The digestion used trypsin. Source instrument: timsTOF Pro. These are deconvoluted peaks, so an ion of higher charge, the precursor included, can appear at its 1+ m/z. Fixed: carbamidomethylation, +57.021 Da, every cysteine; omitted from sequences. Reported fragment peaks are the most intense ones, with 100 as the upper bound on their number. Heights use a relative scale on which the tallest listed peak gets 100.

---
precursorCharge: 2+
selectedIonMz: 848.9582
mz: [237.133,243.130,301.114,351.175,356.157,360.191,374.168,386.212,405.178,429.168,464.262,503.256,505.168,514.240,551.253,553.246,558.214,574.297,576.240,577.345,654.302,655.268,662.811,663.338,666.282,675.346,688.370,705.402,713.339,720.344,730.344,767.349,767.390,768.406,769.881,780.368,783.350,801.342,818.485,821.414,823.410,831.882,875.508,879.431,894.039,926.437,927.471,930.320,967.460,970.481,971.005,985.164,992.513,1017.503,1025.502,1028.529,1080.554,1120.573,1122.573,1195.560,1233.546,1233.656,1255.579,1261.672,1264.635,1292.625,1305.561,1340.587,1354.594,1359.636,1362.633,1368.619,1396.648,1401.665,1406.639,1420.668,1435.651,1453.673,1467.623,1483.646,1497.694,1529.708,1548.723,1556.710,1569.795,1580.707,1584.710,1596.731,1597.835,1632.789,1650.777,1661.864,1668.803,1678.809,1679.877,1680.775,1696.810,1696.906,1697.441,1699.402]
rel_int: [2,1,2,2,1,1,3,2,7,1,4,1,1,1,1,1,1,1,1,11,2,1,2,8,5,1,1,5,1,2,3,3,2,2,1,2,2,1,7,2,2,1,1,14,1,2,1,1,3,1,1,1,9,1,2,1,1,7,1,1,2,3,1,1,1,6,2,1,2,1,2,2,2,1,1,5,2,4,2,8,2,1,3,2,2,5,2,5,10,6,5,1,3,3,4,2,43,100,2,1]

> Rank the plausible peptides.
1) VHNLLQLGFTAQEAR: near certain

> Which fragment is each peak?
1696.906 → parent
879.431 → y8
577.345 → b5
1597.835 → y14
992.513 → y9
1120.573 → y10
818.485 → b7
705.402 → b6
464.262 → b4
1233.656 → y11
237.133 → b2
351.175 → b3
574.297 → y5
675.346 → y6
875.508 → b8
688.370 → b6-17
503.256 → y4

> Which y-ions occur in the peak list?
y4, y5, y6, y8, y9, y10, y11 and y14.

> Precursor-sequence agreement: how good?
Since the calculated m/z is 848.9601, the error works out to -2.2 ppm.